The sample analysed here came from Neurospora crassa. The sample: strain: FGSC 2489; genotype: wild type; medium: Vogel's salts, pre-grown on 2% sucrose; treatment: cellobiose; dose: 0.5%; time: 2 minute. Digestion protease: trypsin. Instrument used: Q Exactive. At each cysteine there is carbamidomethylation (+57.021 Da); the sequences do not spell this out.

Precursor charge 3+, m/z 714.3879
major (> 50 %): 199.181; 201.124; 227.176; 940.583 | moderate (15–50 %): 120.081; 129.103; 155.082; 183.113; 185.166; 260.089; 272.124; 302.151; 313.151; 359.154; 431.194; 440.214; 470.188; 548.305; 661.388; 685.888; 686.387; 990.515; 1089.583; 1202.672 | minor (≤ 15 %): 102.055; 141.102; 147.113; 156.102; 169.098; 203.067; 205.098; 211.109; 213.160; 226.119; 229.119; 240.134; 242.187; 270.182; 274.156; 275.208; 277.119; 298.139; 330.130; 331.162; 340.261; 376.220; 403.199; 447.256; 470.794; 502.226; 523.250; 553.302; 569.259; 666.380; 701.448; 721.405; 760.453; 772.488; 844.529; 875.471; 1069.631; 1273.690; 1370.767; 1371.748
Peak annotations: {"147.113": "y1 +K", "275.208": "y2 +K", "701.448": "y6", "772.488": "y7 +A", "940.583": "y9 +PA", "470.794": "y9++", "1069.631": "y10 +E", "1370.767": "y13 +PGF", "685.888": "y13++", "721.405": "y14++ +A", "229.119": "b2 +EV", "129.103": "y1-H2O", "211.109": "b2-H2O", "298.139": "b3-H2O", "470.188": "b5-H2O", "569.259": "b6-H2O", "102.055": "a1", "201.124": "a2", "226.119": "int(APG)", "240.134": "int(PAA)", "260.089": "int(SDG)", "270.182": "int(GVI)", "272.124": "int(DGV)", "302.151": "int(PGF)", "359.154": "int(VSDG)", "431.194": "int(PGFE)", "440.214": "int(PAAAE)", "553.302": "int(PAAAEI)", "120.081": "imm. F", "686.387": "y13++ isotope"}
Sequence: EVSDGVIAPGFEPAAAEILKK
Certainty: very high
Mods: none
Molecular formula: C97H157N23O31
Explained intensity: 49%
Observed mass: 2140.142 Da